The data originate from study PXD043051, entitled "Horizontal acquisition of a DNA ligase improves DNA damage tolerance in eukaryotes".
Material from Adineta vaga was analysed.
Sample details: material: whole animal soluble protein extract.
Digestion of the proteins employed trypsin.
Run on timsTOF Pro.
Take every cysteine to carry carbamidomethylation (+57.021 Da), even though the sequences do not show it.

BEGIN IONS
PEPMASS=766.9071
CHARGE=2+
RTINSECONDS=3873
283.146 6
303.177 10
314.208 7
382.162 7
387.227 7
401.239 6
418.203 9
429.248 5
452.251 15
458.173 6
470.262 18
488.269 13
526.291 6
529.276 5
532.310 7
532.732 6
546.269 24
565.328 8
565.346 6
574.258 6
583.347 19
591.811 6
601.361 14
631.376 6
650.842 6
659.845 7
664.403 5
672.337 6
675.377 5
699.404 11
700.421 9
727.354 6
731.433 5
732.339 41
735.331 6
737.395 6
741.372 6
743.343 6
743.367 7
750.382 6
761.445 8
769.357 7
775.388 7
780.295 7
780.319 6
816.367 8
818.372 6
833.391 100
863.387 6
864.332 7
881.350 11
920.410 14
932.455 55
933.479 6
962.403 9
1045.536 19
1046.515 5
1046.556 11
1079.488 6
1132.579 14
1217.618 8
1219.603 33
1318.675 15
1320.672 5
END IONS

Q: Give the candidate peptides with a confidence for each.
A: TIVSSLVTWQDQR, probability 0.99

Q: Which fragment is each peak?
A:
- y2+, 303.177
- y3+, 418.203
- y4+, 546.269
- y5+, 732.339
- y6+, 833.391
- y7+, 932.455
- y8+, 1045.536
- y9+, 1132.579
- y10+, 1219.603
- y11+, 1318.675
- y11++, 659.845
- b3+, 314.208
- b4+, 401.239
- b5+, 488.269
- b6+, 601.361
- b7+, 700.421
- y6-NH3+, 816.367
- y11-H2O++, 650.842
- b5-H2O+, 470.262
- b6-H2O+, 583.347

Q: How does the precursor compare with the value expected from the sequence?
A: A theoretical m/z of 766.9070 puts the error at +0.1 ppm.

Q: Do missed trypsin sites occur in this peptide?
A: Missed sites: 0.